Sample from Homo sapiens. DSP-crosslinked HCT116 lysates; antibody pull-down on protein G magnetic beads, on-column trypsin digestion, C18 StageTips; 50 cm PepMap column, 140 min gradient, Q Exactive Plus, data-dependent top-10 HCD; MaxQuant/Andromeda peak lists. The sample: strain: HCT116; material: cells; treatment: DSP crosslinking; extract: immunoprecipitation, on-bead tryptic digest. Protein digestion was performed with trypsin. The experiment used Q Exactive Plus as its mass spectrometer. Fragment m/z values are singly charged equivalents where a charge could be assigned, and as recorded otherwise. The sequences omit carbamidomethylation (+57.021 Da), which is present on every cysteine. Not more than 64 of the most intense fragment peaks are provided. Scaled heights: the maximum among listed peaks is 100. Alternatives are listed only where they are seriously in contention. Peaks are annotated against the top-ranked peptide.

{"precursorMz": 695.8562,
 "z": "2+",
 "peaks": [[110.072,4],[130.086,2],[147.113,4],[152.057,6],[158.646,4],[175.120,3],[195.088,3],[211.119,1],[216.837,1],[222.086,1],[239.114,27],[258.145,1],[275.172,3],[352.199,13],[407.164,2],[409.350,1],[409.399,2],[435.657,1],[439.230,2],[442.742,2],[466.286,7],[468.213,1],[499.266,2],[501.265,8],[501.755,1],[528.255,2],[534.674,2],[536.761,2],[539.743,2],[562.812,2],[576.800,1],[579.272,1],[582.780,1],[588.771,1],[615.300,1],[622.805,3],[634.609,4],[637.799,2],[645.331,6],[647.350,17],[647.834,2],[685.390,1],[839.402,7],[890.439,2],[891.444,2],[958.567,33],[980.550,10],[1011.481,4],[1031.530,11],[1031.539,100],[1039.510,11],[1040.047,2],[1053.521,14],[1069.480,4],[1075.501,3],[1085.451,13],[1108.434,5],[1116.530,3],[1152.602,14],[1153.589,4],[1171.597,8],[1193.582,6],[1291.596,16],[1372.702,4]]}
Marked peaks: b2 (239.114); y10 (1152.602); b3 (352.199); y9 (1039.510); y4 (501.265); y7 (839.402); y11^2 (645.331); H immonium (110.072); y1 (147.113); b11^2 (622.805); y2 (275.172); b10 (1116.530); b4 (439.230); b8 13C (891.444); y1-NH3 (130.086); b8 (890.439); y5 (615.300); y10^2 (576.800); y2-NH3 (258.145); a2 (211.119)
Peptide call: THLSLSHNPEQK
Conf.: 0.99
Monoisotopic mass: 1389.7001 Da; Error: -1.6 ppm; Explained intensity: 27%; Source protein: C-1-tetrahydrofolate synthase, cytoplasmic (MTHFD1, P11586); Measured neutral mass: 1389.698 Da; Order not fixed by the main ion series: S6-H7, P9-E10